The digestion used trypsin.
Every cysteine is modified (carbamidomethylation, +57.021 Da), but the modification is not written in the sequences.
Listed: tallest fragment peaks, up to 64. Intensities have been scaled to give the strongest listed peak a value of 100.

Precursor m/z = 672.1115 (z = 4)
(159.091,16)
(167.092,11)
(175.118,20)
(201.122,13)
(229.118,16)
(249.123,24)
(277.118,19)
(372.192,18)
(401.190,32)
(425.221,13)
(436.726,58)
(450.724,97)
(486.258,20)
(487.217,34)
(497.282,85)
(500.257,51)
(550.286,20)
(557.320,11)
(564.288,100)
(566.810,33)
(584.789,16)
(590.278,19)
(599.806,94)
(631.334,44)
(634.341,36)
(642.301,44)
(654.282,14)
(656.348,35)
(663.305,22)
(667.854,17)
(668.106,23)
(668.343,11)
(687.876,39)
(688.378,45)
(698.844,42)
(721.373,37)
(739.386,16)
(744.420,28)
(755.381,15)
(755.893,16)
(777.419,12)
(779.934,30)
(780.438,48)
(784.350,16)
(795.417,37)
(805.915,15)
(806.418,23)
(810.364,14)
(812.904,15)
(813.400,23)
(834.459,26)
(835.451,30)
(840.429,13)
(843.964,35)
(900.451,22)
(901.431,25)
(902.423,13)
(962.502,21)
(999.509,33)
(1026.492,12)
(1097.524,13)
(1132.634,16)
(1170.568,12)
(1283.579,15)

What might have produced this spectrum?
- (pyro)-QQGHRPNVVQALLEGLQLSHPQPR | 0.99

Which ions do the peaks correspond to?
175.118 -> y1 | 201.122 -> int(LS) | 401.190 -> b7++ | 450.724 -> b8++ | 497.282 -> y4 | 500.257 -> b9++ | 564.288 -> b10++ | 566.810 -> y10++ | 590.278 -> b5 | 599.806 -> b11++ | 631.334 -> y11++ | 634.341 -> y5 | 656.348 -> b12++ | 667.854 -> precursor-NH3++++ | 668.106 -> precursor-NH3++++ iso1 | 687.876 -> y12++ | 688.378 -> y12++ iso1 | 721.373 -> y6 | 744.420 -> y13++ | 777.419 -> b14++ | 779.934 -> y14++ | 780.438 -> y14++ iso1 | 784.350 -> b7-NH3 | 805.915 -> b15++ | 806.418 -> b15++ iso1 | 834.459 -> y7 | 835.451 -> y15-NH3++ | 843.964 -> y15++ | 900.451 -> b8 | 999.509 -> b9
Probable second peptide in the scan: EFLDLIDAADATGHADIAR (3+), giving 277.118 -> b2 | 739.386 -> y7 | 840.429 -> y8 | 1026.492 -> y10 | 1097.524 -> y11